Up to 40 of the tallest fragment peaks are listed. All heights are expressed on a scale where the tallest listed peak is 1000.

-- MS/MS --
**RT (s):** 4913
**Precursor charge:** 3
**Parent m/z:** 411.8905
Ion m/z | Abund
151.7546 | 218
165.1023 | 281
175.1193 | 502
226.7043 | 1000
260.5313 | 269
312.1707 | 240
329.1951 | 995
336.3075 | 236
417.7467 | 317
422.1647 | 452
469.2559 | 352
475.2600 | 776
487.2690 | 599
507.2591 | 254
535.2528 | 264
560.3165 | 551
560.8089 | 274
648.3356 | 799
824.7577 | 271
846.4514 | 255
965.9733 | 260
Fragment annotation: [(175.1193, "y1+ +R"), (329.1951, "y3+ +PG"), (165.1023, "y3++"), (487.2690, "y5+ +GT"), (475.2600, "y9++"), (560.3165, "y11++ +GI"), (422.1647, "b4+"), (535.2528, "b5+ +I"), (648.3356, "b6+ +L"), (312.1707, "y3-NH3+"), (469.2559, "y5-H2O+"), (507.2591, "a5+")]
Top candidate: NGIDILVGTPGR plus a sodium ion in place of a proton (+21.982 Da), site not determined
Confidence in the match: 0.90

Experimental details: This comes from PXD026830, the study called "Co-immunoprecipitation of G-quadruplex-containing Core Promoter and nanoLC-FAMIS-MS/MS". Origin (species): Homo sapiens. Sample details: strain: HEK293T; material: nuclear extract; extract: pull-down with biotinylated G4-containing core promoter DNA; treatment: vehicle (DMSO). Cleaved with trypsin. Data were collected with HCD fragmentation on Orbitrap Exploris 480.